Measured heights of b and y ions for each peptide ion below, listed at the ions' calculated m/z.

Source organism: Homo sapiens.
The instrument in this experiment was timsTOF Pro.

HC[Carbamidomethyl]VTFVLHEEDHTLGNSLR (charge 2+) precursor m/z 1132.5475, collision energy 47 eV
546.299;100(y5) 744.350;91(b6) 857.434;40(b7) 897.490;65(y8) 1520.745;31(y13)

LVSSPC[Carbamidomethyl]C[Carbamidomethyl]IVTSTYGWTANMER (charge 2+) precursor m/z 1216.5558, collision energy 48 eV
435.202;36(y3) 549.245;74(y4) 620.282;72(y5) 721.330;93(y6) 804.338;42(b7) 907.409;79(y7)
917.422;100(b8) 964.431;55(y8) 1016.490;61(b9) 1117.538;35(b10) 1127.494;33(y9) 1228.542;44(y10)
1315.574;19(y11) 1416.621;49(y12)

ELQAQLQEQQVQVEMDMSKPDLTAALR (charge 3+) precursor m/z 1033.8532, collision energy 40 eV
371.193;100(b3) 442.230;38(b4) 531.325;42(y5) 536.311;46(y10 2+) 570.288;69(b5) 601.832;51(y11 2+)
683.372;54(b6) 724.865;46(y13 2+) 759.436;61(y7) 789.387;51(y14 2+) 811.431;32(b7) 856.489;93(y8)
902.950;65(y16 2+) 940.473;44(b8) 952.484;43(y17 2+) 1016.514;39(y18 2+) 1068.532;26(b9) 1080.543;36(y19 2+)
1145.064;29(y20 2+) 1196.591;26(b10) 1202.656;5(y11) 1209.094;88(y21 2+) 1265.636;38(y22 2+) 1295.659;50(b11)
1329.665;29(y23 2+) 1365.183;21(y24 2+)